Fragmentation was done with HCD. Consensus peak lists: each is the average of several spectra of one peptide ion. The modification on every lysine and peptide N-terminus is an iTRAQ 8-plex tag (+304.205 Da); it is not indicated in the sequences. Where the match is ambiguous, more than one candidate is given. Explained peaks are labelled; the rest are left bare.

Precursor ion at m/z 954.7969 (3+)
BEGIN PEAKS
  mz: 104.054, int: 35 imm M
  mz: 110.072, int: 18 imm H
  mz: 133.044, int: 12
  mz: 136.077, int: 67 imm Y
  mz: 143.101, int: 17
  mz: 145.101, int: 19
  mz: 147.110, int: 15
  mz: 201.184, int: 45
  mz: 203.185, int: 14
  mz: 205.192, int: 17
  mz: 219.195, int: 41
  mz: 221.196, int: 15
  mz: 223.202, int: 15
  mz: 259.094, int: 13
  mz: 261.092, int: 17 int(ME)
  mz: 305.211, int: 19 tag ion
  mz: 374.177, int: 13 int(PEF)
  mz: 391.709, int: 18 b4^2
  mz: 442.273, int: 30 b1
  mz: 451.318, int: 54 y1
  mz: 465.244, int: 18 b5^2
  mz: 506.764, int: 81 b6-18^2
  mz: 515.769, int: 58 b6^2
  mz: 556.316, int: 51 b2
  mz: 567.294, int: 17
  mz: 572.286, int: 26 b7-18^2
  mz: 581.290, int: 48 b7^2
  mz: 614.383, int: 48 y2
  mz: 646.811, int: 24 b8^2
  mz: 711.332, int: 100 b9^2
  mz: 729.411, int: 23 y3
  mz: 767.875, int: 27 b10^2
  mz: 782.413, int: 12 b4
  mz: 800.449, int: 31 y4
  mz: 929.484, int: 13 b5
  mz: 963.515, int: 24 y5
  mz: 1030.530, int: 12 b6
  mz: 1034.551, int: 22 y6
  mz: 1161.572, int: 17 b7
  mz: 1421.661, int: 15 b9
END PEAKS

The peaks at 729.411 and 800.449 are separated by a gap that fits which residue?
The distance between the peaks is 71.038, which fits the residue mass of alanine (A), 71.037.

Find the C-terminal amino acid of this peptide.
Lysine, written K.

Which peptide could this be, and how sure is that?
HNPEFTMMELYMAYADYK
Match confidence: near certain

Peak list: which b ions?
b1, b2, b4, b5, b6, b7, b8, b9 and b10.

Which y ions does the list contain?
y1, y2, y3, y4, y5 and y6.

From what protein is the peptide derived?
Lysine--tRNA ligase (lysS, P0A8N3), residues 271 to 288.

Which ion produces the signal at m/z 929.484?
That peak, m/z 929.484, is b5: the first 5 residues (HNPEF), charge 1+.